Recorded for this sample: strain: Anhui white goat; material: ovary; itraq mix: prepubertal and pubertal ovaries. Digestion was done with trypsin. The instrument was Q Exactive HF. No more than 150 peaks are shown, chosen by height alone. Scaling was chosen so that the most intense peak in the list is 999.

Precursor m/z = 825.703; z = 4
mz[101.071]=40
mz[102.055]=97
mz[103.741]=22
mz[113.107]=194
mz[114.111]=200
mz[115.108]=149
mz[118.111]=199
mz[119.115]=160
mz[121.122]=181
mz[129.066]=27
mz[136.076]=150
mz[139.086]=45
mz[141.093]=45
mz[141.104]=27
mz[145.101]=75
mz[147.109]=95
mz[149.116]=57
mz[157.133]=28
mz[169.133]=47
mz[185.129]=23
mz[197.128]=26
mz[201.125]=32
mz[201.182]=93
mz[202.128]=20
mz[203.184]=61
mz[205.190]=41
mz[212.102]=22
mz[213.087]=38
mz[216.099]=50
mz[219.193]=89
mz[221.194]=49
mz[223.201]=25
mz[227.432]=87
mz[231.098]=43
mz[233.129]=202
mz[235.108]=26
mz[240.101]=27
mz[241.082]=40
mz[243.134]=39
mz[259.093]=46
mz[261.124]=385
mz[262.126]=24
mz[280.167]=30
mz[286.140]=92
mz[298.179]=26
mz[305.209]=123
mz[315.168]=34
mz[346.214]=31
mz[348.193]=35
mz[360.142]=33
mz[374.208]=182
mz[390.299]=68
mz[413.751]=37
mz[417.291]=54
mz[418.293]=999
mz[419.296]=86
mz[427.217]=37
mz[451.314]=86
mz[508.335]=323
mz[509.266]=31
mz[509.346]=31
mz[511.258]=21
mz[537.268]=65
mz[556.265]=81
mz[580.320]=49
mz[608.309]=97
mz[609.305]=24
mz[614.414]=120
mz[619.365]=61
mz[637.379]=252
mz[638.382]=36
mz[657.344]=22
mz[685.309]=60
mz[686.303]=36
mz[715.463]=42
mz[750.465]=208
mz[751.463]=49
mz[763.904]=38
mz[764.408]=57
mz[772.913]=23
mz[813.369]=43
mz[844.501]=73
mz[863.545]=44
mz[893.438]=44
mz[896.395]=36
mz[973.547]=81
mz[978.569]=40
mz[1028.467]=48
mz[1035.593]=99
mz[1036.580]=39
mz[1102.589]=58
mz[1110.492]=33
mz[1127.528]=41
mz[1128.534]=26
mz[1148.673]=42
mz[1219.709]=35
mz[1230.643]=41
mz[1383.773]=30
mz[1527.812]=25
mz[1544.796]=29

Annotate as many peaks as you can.
y1 +K(itraq8) 451.31, y2 +G 508.34, y3 +E 637.38, y4 +L 750.47, y5 +I 863.55, y6 +D 978.57, y7 +G 1035.59, y8 +I 1148.67, y9 +A 1219.71, b1 +(itraq8)-I 418.29, b3 +PV 614.41, b4 +T 715.46, b5 +E 844.50, b6 +E 973.55, b7 +E 1102.59, b8 +Q 1230.64, b11 +TNV 1544.80, y3-H2O 619.37, a1 390.30, int. PV-CO 169.13, int. PV 197.13, int. PY-CO 233.13, int. YA 235.11, int. LE 243.13, int. PY 261.12, int. IGD 286.14, int. PYI 374.21, int. PVTE 427.22, int. PYIY 537.27, imm Q 101.07, imm E 102.06, imm Y 136.08, cleaved tag 305.21, tag reporter 113.11, tag reporter 114.11, tag reporter 115.11, tag reporter 118.11, tag reporter 119.12, tag reporter 121.12, int. PY isotope 262.13, b1 isotope 419.30, y3 isotope 638.38, y4 isotope 751.46

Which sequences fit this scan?
1. (itraq8)-IPVTEEEQTNVPYIYAIGDILEGK(itraq8) (secure, 99%)